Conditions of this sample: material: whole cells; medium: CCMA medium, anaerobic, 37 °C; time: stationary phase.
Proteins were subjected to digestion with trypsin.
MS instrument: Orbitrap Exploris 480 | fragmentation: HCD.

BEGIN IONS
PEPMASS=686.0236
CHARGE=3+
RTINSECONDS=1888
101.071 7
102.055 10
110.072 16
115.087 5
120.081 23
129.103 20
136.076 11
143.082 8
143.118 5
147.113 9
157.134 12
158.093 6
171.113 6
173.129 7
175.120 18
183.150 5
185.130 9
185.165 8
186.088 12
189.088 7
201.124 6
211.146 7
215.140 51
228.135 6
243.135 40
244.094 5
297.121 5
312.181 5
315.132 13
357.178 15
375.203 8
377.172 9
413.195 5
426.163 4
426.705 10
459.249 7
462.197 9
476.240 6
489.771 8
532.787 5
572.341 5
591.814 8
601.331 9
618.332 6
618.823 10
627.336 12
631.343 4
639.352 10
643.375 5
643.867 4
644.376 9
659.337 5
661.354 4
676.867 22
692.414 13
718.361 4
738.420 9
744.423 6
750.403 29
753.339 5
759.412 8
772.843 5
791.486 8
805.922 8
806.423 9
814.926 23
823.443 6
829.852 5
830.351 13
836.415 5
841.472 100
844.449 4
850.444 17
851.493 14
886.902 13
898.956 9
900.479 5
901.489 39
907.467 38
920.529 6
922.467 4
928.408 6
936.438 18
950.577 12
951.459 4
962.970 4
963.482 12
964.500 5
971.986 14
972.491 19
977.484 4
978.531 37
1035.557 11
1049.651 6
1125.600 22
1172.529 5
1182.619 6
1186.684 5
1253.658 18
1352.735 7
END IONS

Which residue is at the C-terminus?
R (arginine).

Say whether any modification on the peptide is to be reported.
No, nothing to report.

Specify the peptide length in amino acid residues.
Its length is 17 residues.

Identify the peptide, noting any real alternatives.
IENAEFVQFHPTALFHR 99%

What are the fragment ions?
y7 = 841.472; a2 = 215.140; b2 = 243.135; y15++ = 907.467; y8 = 978.531; y12++ = 750.403; y13++ = 814.926; imm(F) = 120.081; y9 = 1125.600; y11++ = 676.867; y16++ isotope = 972.491; y1 = 175.120; y10 = 1253.658; y14++ = 850.444; imm(H) = 110.072; b3 = 357.178; y16++ = 971.986; internal ENA = 315.132; internal AL-CO = 157.134; y16-NH3++ = 963.482; internal NA = 186.088; y10++ = 627.336; imm(E) = 102.055; y10-NH3++ = 618.823; y15-NH3++ = 898.956; internal AL = 185.130; y13-H2O++ isotope = 806.423; y13-H2O++ = 805.922; internal FVQ = 375.203; y8++ = 489.771; y3 = 459.249; imm(Q) = 101.071; y11 = 1352.735; internal VQ = 228.135; y1-NH3 = 158.093; y10-H2O++ = 618.332; y6 = 744.423; y5 = 643.375; internal ENA-H2O = 297.121; y2 = 312.181; internal QFH = 413.195; internal EN = 244.094; y4 = 572.341

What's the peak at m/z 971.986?
That's y16++ at m/z 971.986, in other words the last 16 residues (ENAEFVQFHPTALFHR), charge 2+.